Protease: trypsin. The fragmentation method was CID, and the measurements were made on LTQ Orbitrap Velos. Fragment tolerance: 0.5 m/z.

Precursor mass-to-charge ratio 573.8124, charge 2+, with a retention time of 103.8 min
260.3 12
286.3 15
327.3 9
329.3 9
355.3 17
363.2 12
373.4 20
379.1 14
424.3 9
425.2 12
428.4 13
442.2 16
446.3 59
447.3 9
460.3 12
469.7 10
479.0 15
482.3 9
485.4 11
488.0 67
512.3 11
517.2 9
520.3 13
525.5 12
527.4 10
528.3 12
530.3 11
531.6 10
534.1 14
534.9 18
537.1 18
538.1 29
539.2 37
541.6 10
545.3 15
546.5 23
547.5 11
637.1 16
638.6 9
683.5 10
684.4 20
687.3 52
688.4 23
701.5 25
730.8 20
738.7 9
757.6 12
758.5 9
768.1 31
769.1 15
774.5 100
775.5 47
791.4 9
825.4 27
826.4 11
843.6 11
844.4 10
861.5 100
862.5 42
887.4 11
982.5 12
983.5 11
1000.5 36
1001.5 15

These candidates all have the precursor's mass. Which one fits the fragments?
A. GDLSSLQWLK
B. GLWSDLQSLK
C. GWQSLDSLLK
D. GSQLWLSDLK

A, sequence GDLSSLQWLK.

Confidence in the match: confident
Ion assignments:
y(7): 861.5
y(6): 774.5
y(8)++: 488.0
y(3): 446.3
y(5): 687.3
y(6) 13C: 775.5
y(7) 13C: 862.5
b(9): 1000.5
b(7): 701.5
y(5) 13C: 688.4
b(4): 373.4
b(7)-NH3: 684.4
b(4)-H2O: 355.3
b(5)-H2O: 442.2
b(9) 13C: 1001.5
b(3): 286.3
y(3)-H2O: 428.4
y(2): 260.3
b(9)-H2O: 982.5
b(5): 460.3
b(8): 887.4
y(3) 13C: 447.3